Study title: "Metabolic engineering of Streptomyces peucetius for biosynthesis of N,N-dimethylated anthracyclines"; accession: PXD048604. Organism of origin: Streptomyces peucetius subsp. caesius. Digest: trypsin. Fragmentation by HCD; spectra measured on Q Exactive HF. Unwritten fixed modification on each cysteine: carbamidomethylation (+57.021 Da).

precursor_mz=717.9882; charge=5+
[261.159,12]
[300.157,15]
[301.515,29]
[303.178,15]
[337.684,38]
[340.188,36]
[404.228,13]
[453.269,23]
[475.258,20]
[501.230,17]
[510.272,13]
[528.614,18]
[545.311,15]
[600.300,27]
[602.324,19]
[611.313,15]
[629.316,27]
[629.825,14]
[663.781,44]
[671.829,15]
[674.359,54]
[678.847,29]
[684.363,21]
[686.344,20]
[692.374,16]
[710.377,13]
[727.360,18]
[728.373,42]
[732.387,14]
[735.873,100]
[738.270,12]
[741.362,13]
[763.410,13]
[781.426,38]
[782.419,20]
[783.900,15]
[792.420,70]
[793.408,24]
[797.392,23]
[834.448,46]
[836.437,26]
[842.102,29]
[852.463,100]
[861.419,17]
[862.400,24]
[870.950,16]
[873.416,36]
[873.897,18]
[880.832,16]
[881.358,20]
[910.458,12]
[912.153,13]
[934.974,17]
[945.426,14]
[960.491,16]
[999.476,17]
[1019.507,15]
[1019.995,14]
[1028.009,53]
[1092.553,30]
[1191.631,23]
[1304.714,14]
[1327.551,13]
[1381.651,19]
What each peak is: 261.16 [y_2 +NK] | 545.31 [y_4 +RQ] | 674.36 [y_5 +E] | 337.68 [y_5²⁺] | 629.32 [y_10²⁺] | 678.85 [y_11²⁺ +V] | 735.87 [y_12²⁺ +N] | 792.42 [y_13²⁺ +L] | 528.61 [y_13³⁺] | 934.97 [y_16²⁺ +EGV] | 1028.01 [y_18²⁺ +GE] | 728.37 [y_19³⁺ +K] | 842.10 [y_22³⁺ +EIV] | 912.15 [y_24³⁺ +PI] | 510.27 [b_5] | 611.31 [b_6 +T] | 710.38 [b_7 +V] | 781.43 [b_8 +A] | 852.46 [b_9 +A] | 475.26 [b_10²⁺ +P] | 1191.63 [b_12 +IE] | 1304.71 [b_13 +I] | 727.36 [y_12-NH3²⁺] | 783.90 [y_13-NH3²⁺] | 1019.51 [y_18-NH3²⁺] | 692.37 [b_7-H2O] | 763.41 [b_8-H2O] | 834.45 [b_9-H2O] | 340.19 [int. PIE] | 453.27 [int. PIEI]
Match: GTLTHTVAAPIEIVKGEEGVLNVTRPNDERQNK 99%
Chemical formula: C153H257N47O52 | Theoretical neutral mass: 3584.8911 Da | Intensity explained: 59% | Cleavages seen: 19 of 32 | Species: Streptomyces peucetius